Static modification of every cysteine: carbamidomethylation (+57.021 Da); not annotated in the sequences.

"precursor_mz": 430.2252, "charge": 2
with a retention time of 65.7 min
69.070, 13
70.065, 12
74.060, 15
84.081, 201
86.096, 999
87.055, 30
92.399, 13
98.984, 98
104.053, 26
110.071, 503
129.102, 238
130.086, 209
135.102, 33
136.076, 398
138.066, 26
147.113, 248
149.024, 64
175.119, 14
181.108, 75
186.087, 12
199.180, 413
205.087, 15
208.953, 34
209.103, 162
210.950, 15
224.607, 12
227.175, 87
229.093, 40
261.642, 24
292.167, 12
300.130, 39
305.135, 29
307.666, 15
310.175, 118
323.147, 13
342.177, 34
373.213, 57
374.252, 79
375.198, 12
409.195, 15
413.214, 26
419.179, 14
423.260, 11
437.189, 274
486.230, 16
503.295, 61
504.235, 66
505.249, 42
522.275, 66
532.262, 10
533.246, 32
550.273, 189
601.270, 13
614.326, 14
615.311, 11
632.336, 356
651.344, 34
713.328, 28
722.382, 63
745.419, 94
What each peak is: 84.081 [immonium K-NH3]; 86.096 [immonium L/I]; 87.055 [immonium N]; 110.071 [immonium H]; 129.102 [y1-H2O+]; 130.086 [y1-NH3+]; 136.076 [immonium Y]; 147.113 [y1+]; 181.108 [a2+]; 186.087 [AN internal]; 209.103 [b2+]; 229.093 [NN internal]; 292.167 [y2-H2O+]; 300.130 [ANN internal]; 305.135 [b3-H2O+]; 310.175 [y2+]; 323.147 [b3+]; 342.177 [NNL internal]; 409.195 [a4+]; 413.214 [ANNL internal]; 419.179 [b4-H2O+]; 423.260 [y3+]; 437.189 [b4+]; 522.275 [a5+]; 532.262 [b5-H2O+]; 533.246 [b5-NH3+]; 550.273 [b5+]; 651.344 [y5+]; 722.382 [y6+]
Top hit: HANNLYK (confident, 99%)
Modifications: none | Calculated mass: 858.4348 Da | Mass error: +1.2 ppm | Share of listed intensity explained: 70% | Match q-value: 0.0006 | Protein's organism: Helicobacter pylori | Measured neutral mass: 858.436 Da | Residues whose order the peaks leave open: none

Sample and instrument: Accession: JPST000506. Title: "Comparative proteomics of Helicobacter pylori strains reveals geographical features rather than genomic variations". Sample details: organism: Helicobacter pylori. Cleaved with trypsin.